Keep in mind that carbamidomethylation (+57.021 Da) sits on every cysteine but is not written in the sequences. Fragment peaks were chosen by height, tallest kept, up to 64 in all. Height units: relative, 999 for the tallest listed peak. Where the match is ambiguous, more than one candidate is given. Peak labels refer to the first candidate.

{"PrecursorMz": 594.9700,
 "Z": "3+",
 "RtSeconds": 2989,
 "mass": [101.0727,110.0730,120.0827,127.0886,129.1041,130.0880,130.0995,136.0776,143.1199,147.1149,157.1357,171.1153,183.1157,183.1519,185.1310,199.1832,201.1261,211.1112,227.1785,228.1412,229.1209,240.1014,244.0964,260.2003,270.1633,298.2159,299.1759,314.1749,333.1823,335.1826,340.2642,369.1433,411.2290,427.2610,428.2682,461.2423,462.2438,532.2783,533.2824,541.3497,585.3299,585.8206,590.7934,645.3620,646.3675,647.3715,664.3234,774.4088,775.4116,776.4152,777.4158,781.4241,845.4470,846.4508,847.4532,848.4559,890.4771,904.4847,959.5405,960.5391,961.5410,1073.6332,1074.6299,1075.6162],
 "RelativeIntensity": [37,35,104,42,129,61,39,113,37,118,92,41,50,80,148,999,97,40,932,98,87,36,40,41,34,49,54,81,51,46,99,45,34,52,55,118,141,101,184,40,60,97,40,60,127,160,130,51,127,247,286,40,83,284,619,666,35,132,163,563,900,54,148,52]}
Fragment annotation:
y1 +K 147.1149
y2 +L 260.2003
y7 781.4241
y10^2 +FDH 590.7934
y11^2 +F 664.3234
y1-H2O 129.1041
y1-NH3 130.0880
b2-NH3 211.1112
immonium H 110.0730
immonium F 120.0827
immonium Y 136.0776
Match: LNEVFFDHGSDVYLK
ID confidence: fairly confident
Calculated mass: 1781.8625 Da | Precursor error: +14.4 ppm | Share of listed intensity explained: 9% | Cleavages seen: 5 of 14 | Taxon: Carnobacterium maltaromaticum | Order taken from the database: L1-V4, F6-H8, G9-Y13

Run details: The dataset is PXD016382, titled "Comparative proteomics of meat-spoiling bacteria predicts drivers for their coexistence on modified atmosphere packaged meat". Experimental condition: material: bacterial cells; medium: meat simulation medium; time: exponential growth phase. The sample was digested using trypsin. How were the spectra acquired? On Q Exactive HF-X, using HCD.